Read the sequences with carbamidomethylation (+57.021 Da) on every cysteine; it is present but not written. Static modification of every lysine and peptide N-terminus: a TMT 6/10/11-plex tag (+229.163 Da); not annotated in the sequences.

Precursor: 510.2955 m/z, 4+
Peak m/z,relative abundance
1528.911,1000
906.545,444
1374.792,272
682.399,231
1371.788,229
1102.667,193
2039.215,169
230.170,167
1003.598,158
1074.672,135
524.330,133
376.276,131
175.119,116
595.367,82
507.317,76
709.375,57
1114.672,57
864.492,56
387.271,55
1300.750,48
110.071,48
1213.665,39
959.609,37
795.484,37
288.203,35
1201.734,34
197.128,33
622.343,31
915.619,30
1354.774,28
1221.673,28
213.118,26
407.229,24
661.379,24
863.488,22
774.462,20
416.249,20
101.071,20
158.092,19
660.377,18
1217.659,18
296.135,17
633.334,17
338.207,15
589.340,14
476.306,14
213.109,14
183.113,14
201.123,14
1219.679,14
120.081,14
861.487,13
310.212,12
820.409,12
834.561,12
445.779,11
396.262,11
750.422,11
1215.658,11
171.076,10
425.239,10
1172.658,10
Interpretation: KFGDPVVQSDMK (confidence 0.99)
PTMs: only the fixed ones; Calculated monoisotopic mass: 2037.1537 Da; Matched intensity: 32%; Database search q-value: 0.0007; Neutral mass: 2037.153 Da
Assignments: 906.545 b4+, 1102.667 b6+, 230.170 cleaved tag, 1003.598 b5+, 1074.672 a6+, 376.276 y1+, 507.317 y2+, 709.375 y4+, 1201.734 b7+, 622.343 y3+, 101.071 imm(Q), 120.081 imm(F), 820.409 y5-NH3+, 396.262 b3++

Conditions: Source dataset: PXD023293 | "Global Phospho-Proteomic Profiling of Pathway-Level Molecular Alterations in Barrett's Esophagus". Source organism: Homo sapiens. Sample conditions: material: esophageal biopsy; multiplexed: Barrett's esophagus, paired adjacent normal and non-Barrett's control biopsies. The proteins underwent trypsin digestion. Note that the instrument was Q Exactive HF-X. Fragment m/z values are singly charged equivalents where a charge could be assigned, and as recorded otherwise.